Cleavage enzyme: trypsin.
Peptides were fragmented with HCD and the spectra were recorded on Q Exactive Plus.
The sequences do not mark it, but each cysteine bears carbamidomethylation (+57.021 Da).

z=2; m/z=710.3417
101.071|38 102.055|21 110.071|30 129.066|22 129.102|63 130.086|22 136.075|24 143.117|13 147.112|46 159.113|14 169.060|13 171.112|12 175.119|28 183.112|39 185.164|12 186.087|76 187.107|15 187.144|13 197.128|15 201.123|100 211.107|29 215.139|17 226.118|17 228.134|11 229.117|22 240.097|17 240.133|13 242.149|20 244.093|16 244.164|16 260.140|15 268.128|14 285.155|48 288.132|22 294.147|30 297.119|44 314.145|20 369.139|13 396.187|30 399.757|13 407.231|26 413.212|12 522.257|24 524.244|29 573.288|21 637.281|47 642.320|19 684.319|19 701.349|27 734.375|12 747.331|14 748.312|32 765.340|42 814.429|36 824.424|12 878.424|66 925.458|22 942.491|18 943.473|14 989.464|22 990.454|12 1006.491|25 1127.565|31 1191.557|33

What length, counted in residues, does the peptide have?
Length: 12 residues.

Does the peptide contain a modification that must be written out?
Yes, it bears oxidation on M11.

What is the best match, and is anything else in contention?
EVGQQLQDDLM(+15.99)K
ID confidence: 99%
Alternative assignments: none close

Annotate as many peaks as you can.
imm. Q at 101.071, a1 at 102.055, y1-H2O at 129.102, y1-NH3 at 130.086, y1 at 147.112, internal GQ at 186.087, a2 at 201.123, b2-H2O at 211.107, b2 at 229.117, internal QL at 242.149, internal QD at 244.093, b3-H2O at 268.128, internal VGQ at 285.155, y2 at 294.147, internal GQQ at 314.145, b4-H2O at 396.187, y3 at 407.231, internal VGQQ at 413.212, y4 at 522.257, b5-H2O at 524.244, y5-CH4SO at 573.288, y5 at 637.281, y6-H2O at 747.331, y6-NH3 at 748.312, y6 at 765.340, y7-CH4SO at 814.429, y7 at 878.424, y8-CH4SO at 942.491, y8-NH3 at 989.464, y8 at 1006.491, y10-CH4SO at 1127.565, y10 at 1191.557

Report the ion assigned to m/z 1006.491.
m/z 1006.491 = y8; the last 8 residues (QLQDDLMK), charge 1+.

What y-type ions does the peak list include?
y1, y2, y3, y4, y5, y6, y7, y8 and y10.

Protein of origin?
SLIT-ROBO Rho GTPase-activating protein 2 (Srgap2, Q91Z67), residues 144 to 155.